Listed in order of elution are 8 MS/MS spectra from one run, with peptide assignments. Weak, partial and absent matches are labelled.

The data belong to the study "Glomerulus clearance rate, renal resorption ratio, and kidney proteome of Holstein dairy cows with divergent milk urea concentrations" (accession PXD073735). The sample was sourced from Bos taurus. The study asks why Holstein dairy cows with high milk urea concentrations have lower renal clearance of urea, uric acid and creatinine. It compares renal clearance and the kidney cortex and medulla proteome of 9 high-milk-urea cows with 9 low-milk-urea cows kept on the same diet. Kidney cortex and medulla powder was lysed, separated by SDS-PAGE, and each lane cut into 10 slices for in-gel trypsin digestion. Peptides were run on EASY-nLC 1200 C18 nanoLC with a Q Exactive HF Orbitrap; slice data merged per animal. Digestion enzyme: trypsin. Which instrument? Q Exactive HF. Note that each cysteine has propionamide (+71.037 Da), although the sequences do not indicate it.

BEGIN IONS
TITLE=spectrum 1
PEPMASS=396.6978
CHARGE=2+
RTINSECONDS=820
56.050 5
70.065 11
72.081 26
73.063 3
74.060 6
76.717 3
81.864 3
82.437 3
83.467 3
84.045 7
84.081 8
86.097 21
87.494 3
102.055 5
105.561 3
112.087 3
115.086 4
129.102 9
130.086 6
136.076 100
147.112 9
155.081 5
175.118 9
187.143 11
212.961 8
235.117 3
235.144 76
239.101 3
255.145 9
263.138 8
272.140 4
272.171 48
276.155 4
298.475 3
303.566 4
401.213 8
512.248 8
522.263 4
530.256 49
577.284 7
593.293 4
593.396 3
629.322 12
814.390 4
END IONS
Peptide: unassigned

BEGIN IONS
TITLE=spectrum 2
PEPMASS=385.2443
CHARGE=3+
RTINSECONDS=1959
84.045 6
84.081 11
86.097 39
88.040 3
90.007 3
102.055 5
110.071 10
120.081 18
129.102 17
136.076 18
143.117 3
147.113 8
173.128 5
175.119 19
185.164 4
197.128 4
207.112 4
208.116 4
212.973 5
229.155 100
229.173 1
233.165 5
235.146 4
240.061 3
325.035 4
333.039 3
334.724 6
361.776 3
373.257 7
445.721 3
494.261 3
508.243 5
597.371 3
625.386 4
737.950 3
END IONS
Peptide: none found

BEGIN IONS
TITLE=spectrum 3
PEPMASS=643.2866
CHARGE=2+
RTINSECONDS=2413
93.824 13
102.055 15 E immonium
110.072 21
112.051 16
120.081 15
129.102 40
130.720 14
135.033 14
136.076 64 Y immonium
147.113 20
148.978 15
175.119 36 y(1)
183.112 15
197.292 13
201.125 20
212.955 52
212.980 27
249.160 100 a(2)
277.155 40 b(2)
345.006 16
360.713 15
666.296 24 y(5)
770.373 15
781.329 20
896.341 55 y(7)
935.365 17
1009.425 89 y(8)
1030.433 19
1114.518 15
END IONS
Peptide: LYLDDSETCR
Match confidence: good, 85%
Next best: none of these, speculative, 15%
Elemental formula: C53H84N14O21S | Share of listed intensity explained: 51% | Bond coverage: 4 of 9 | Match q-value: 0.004

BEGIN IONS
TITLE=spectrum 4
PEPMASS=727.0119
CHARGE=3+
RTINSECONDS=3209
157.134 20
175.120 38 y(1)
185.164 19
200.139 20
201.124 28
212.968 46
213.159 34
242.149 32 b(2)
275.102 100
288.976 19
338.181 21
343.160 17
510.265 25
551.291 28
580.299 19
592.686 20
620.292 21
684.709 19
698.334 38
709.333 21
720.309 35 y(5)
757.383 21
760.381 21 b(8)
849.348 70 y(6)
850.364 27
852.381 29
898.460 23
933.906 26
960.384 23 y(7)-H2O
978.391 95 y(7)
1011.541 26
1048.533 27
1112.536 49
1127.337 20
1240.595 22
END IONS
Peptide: QLSSSVTGLTNIEEENCQR
Match confidence: good, 90%
Next best: none close
Elemental formula: C87H147N27O36S | Share of listed intensity explained: 29% | Bond coverage: 6 of 18 | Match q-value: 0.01

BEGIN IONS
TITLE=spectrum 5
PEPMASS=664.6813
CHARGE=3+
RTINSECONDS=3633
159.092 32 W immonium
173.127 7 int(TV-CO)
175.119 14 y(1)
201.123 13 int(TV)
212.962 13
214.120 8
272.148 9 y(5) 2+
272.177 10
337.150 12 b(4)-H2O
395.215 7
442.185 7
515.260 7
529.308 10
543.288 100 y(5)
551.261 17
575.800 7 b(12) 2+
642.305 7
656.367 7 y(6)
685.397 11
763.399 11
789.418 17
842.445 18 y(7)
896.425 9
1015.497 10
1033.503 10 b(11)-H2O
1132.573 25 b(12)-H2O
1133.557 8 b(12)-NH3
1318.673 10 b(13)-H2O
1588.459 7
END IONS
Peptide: EPAGLGRPDGTVWIPSPSR
Match confidence: tentative, 60%
Next best: none of these, tentative, 40%

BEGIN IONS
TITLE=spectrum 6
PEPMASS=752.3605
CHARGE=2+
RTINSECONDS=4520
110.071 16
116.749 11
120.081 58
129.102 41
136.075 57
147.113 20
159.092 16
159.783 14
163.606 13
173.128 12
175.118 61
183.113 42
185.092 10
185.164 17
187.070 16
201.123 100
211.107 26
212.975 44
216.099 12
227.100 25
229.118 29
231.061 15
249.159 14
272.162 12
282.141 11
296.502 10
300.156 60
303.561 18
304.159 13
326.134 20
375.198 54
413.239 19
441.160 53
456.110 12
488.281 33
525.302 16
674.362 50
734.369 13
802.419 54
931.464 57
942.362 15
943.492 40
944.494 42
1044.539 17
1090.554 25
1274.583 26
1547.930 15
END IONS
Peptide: unknown
Part of the spectrum fits: EVDDLEQWIAER, charge 2, m/z 751.86; its peaks: 175.118 y(1), 229.118 b(2), 375.198 y(3), 488.281 y(4), 674.362 y(5), 802.419 y(6), 931.464 y(7)

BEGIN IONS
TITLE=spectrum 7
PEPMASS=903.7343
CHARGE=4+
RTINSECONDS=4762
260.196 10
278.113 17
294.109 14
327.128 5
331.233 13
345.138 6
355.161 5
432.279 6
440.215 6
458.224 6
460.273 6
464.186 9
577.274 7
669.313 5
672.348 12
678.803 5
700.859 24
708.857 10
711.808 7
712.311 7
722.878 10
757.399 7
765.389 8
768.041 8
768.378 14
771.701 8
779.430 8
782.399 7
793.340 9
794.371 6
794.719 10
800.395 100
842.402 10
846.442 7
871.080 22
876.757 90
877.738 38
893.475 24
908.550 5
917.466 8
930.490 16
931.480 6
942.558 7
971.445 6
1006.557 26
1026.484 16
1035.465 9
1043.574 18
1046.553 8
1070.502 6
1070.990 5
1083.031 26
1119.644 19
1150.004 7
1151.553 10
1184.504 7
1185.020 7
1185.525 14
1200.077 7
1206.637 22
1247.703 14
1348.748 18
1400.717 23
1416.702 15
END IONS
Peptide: unassigned

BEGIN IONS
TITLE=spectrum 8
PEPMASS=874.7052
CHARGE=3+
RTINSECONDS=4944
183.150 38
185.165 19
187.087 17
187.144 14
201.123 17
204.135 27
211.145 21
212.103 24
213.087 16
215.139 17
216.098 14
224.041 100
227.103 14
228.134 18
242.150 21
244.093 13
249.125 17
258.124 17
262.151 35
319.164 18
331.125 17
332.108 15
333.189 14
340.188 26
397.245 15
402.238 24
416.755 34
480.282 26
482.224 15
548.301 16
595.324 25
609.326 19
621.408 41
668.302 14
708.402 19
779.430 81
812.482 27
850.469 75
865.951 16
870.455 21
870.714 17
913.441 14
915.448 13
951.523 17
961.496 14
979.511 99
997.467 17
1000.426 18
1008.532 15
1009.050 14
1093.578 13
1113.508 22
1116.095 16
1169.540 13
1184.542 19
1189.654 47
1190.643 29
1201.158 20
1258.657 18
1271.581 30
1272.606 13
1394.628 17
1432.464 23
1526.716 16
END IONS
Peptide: not identified